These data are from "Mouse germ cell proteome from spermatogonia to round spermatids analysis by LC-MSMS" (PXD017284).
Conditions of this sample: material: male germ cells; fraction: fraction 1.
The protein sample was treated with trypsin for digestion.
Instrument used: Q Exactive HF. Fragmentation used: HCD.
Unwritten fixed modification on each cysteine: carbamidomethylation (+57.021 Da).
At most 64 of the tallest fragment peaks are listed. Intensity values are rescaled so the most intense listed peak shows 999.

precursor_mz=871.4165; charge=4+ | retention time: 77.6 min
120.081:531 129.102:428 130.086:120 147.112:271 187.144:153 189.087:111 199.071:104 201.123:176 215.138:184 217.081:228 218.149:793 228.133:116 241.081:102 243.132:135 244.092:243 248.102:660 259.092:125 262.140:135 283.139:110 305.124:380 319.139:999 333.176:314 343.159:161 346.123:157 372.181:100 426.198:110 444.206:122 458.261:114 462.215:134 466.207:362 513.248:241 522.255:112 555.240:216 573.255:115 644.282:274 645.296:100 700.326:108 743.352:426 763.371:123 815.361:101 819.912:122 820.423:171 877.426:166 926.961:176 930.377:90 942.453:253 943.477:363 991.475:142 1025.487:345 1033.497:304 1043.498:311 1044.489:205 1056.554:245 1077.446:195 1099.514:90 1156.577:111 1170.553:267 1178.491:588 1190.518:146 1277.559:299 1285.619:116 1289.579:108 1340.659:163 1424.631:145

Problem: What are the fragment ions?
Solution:
y1 +K	147.11
y2 +A	218.15
y3 +N[+0.9840]	333.18
y4 +E	462.22
y9	1033.50
y10 +H	1170.55
y12 +GL	1340.66
y14++ +NA	763.37
y15++ +L	819.91
y16++ +D	877.43
y17++ +V	926.96
y18++ +E	991.48
y20++ +SE	1099.51
b5	644.28
b6 +V	743.35
b6++	372.18
b8 +QA	942.45
b9 +T	1043.50
b9++	522.26
b10 +L	1156.58
b11 +E	1285.62
y1-H2O	129.10
y1-NH3	130.09
y2-NH3	201.12
y4-H2O	444.21
b9-H2O	1025.49
b9-H2O++	513.25
int DLN	343.16
int ESE	346.12

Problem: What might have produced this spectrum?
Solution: {"KEEQEVQATLESEEVDLNAGLHGNWTLEN[+0.9840]AK": "99%"}

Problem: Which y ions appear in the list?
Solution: y1, y2, y3, y4, y9, y10, y12, y14, y15, y16, y17, y18 and y20.